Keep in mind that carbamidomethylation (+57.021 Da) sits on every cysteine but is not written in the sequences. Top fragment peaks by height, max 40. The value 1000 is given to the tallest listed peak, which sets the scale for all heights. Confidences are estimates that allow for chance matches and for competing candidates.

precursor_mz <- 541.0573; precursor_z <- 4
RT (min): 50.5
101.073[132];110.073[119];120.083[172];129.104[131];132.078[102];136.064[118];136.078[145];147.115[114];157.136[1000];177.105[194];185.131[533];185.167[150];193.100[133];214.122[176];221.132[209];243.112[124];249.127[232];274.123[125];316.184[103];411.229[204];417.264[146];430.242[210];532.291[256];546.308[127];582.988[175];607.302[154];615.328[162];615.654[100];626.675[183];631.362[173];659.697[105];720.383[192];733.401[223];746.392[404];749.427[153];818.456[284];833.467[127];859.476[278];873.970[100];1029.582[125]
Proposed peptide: ALVNQGIGHELGILDVDKNR
Match probability: 99%
Mods: none
Calculated monoisotopic mass: 2160.1651 Da
Explained intensity: 59%
Backbone bonds with an ion: 10 of 19
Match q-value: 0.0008
From protein: L-lactate dehydrogenase (ldhL, A0A2X0QLU9)
Protein positions: 24-43
Organism: Brochothrix thermosphacta
Neutral mass: 2160.200 Da
Residues whose order the peaks leave open: A1-L2, N4-Q5, G6-I7, G8-L11, G12-I13, K18-R20
Peaks accounted for:
101.073[132] (Imm-Q);110.073[119] (Imm-H);120.083[172] (none);129.104[131] (none);132.078[102] (none);136.064[118] (none);136.078[145] (none);147.115[114] (none);157.136[1000] (a_2);177.105[194] (none);185.131[533] (b_2);185.167[150] (none);193.100[133] (none);214.122[176] (internal VN);221.132[209] (none);243.112[124] (internal NQ);249.127[232] (none);274.123[125] (none);316.184[103] (y_5^2);411.229[204] (none);417.264[146] (y_3);430.242[210] (y_7^2);532.291[256] (y_4);546.308[127] (none);582.988[175] (none);607.302[154] (none);615.328[162] (none);615.654[100] (none);626.675[183] (y_17^3);631.362[173] (y_5);659.697[105] (y_18^3);720.383[192] (none);733.401[223] (y_13^2);746.392[404] (y_6);749.427[153] (none);818.456[284] (y_15^2);833.467[127] (none);859.476[278] (y_7);873.970[100] (y_16-NH3^2);1029.582[125] (y_9)

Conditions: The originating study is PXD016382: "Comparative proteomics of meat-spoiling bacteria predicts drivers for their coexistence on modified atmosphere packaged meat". Recorded for this sample: material: bacterial cells; medium: meat simulation medium; time: exponential growth phase. Digest: trypsin. Peptides were fragmented with HCD and the spectra were recorded on Q Exactive HF-X.